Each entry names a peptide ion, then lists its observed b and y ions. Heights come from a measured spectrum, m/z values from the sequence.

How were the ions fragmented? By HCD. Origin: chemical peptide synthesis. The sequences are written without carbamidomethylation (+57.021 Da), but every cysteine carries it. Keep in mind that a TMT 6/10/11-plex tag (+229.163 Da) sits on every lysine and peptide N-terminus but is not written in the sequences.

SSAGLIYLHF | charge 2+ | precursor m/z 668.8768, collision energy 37
```
	(166.086,11) (y1+)
	(303.145,56) (y2+)
	(317.202,4) (b1+)
	(404.234,5) (b2+)
	(416.229,4) (y3+)
	(475.271,7) (b3+)
	(532.293,33) (b4+)
	(579.293,2) (y4+)
	(645.377,100) (b5+)
	(758.461,94) (b6+)
	(921.524,51) (b7+)
	(1034.608,13) (b8+)
```

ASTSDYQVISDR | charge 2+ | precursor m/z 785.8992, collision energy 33
```
	(175.119,77) (y1+)
	(301.207,21) (b1+)
	(377.178,7) (y3+)
	(388.239,13) (b2+)
	(489.287,7) (b3+)
	(490.262,7) (y4+)
	(589.330,5) (y5+)
	(691.346,100) (b5+)
	(854.409,27) (b6+)
	(880.452,67) (y7+)
	(982.468,47) (b7+)
	(995.479,7) (y8+)
	(1081.536,29) (b8+)
	(1082.511,18) (y9+)
	(1183.559,14) (y10+)
	(1194.620,19) (b9+)
	(1270.591,36) (y11+)
	(1396.679,29) (b11+)
```

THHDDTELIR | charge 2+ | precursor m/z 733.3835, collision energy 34
```
	(175.119,78) (y1+)
	(331.218,55) (b1+)
	(401.287,31) (y3+)
	(468.277,53) (b2+)
	(533.244,75) (b7++)
	(589.786,39) (b8++)
	(605.336,20) (b3+)
	(631.377,100) (y5+)
	(720.363,32) (b4+)
	(746.404,60) (y6+)
	(835.390,79) (b5+)
	(861.431,32) (y7+)
	(998.490,47) (y8+)
	(1135.549,50) (y9+)
```

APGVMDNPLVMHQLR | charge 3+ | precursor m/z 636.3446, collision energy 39
```
	(175.119,15) (y1+)
	(277.164,10) (y4++)
	(288.203,6) (y2+)
	(301.207,41) (b1+)
	(342.684,5) (y5++)
	(392.218,5) (y6++)
	(398.260,2) (b2+)
	(416.262,14) (y3+)
	(448.760,2) (y7++)
	(455.282,33) (b3+)
	(497.287,10) (y8++)
	(553.320,35) (y4+)
	(554.350,100) (b4+)
	(684.361,62) (y5+)
	(685.390,32) (b5+)
	(783.429,76) (y6+)
	(800.417,41) (b6+)
	(896.513,22) (y7+)
	(914.460,53) (b7+)
	(993.566,28) (y8+)
	(1011.513,1) (b8+)
	(1107.609,5) (y9+)
	(1124.597,1) (b9+)
	(1222.636,4) (y10+)
	(1223.666,3) (b10+)
```